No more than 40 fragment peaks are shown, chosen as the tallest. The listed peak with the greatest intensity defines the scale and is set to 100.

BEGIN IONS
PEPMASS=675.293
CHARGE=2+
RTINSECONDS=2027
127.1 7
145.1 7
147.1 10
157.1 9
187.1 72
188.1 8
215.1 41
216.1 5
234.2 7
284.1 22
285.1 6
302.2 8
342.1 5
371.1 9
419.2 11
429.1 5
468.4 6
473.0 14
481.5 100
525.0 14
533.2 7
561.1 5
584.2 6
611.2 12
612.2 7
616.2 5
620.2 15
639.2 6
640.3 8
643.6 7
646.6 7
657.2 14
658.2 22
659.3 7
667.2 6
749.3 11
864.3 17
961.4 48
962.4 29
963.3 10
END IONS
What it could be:
#1 DVSSPDESNGQSK (confidence 99%)
Modified residues: none
Molecular formula: C52H84N16O26
Explained intensity: 69%
Protein match: Zinc finger and BTB domain-containing protein 14 (Zbtb14, Q08376)
Residues: 129-141
Order not shown by the fragments: D1-V2, G10-Q11
Peak assignments:
y1	147.1
a2	187.1
b2	215.1
y2	234.2
b3-H2O	284.1
b3	302.2
b4-H2O	371.1
y4	419.2
y9++	481.5
y10++	525.0
y5	533.2
y6	620.2
y7	749.3
y8	864.3
y9	961.4
y9 iso1	962.4

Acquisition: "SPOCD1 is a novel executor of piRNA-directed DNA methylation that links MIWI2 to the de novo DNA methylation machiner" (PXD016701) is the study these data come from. Sample source (organism): Mus musculus. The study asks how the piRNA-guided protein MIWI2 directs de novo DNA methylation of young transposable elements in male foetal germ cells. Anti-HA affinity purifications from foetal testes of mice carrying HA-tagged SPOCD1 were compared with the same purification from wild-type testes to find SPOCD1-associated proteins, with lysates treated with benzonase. Experimental condition: material: foetal testis; time: embryonic day 16.5; genotype: Spocd1 HA-tagged (Spocd1HA/+); treatment: benzonase; extract: anti-HA immunoprecipitation. Proteins were digested with trypsin. Spectra were recorded on Orbitrap Fusion Lumos using HCD fragmentation. Expect fragment mass errors of up to 0.5 m/z.